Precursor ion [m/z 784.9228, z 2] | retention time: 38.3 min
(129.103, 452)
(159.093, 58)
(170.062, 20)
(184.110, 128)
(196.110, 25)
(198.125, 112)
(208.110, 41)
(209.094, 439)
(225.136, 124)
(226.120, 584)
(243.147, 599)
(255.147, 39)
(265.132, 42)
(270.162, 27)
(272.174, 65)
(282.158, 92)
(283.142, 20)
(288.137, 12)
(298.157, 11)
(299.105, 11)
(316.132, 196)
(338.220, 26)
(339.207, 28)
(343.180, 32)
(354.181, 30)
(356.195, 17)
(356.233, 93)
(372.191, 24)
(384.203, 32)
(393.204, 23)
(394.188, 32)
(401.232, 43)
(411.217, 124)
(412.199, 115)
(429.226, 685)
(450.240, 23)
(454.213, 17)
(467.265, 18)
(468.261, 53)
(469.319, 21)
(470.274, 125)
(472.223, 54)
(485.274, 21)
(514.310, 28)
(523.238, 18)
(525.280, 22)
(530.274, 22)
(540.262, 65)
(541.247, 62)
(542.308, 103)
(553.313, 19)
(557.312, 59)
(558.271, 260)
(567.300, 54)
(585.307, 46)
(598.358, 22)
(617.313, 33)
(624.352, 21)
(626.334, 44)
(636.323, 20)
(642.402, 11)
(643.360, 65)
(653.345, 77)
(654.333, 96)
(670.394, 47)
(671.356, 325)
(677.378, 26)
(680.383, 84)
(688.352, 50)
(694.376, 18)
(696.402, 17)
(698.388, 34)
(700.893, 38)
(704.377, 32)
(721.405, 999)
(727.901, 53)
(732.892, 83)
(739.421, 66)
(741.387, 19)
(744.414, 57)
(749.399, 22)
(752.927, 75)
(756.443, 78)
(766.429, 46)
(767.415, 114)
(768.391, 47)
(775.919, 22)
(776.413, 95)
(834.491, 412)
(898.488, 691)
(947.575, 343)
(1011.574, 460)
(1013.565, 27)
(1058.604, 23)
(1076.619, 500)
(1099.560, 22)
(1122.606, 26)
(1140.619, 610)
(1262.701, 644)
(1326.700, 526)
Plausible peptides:
#1 NKWEILPAM[Oxidation]PTPR (confidence 0.99)
Error: +8.3 ppm | Backbone bonds with an ion: 10 of 12 | Protein: Kelch domain-containing protein 8A (KLHDC8A, Q8IYD2) | Position in protein: 304-316 | Neutral mass: 1567.831 Da | Order taken from the database: P10-T11, P12-R13
Peaks accounted for:
y7-CH4SO+	721.405
y8+	898.488
b3+	429.226
y11-CH4SO+	1262.701
y10+	1140.619
b2+	243.147
b2-NH3+	226.120
y11+	1326.700
y10-CH4SO+	1076.619
y9+	1011.574
y8-CH4SO+	834.491
y9-CH4SO+	947.575
b5+	671.356
b4+	558.271
internal WE	316.132
y4+	470.274
b3-H2O+	411.217
b2-H2O+	225.136
b3-NH3+	412.199
b6-NH3+	767.415
b5-NH3+	654.333
precursor-NH3++	776.413
b5-H2O+	653.345
precursor-CH4SO++	752.927
y2+	272.174
a5+	643.360
b4-H2O+	540.262
b4-NH3+	541.247
internal KWEI	557.312
imm(W)	159.093
b8-NH3++	468.261
y12++	727.901
y6+	688.352
b6-H2O+	766.429
a3+	401.232
y2-NH3+	255.147
y5+	617.313
y7-H2O++	384.203
y10-H2O+	1122.606
y7++	393.204
precursor-H2O++	775.919
a4+	530.274
b9+	1099.560
y6-CH4SO+	624.352
y5-CH4SO+	553.313
y3-NH3+	356.195
internal WE-CO	288.137

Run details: The sample material stems from Homo sapiens. Digestion was done with trypsin. Which fragmentation method? HCD.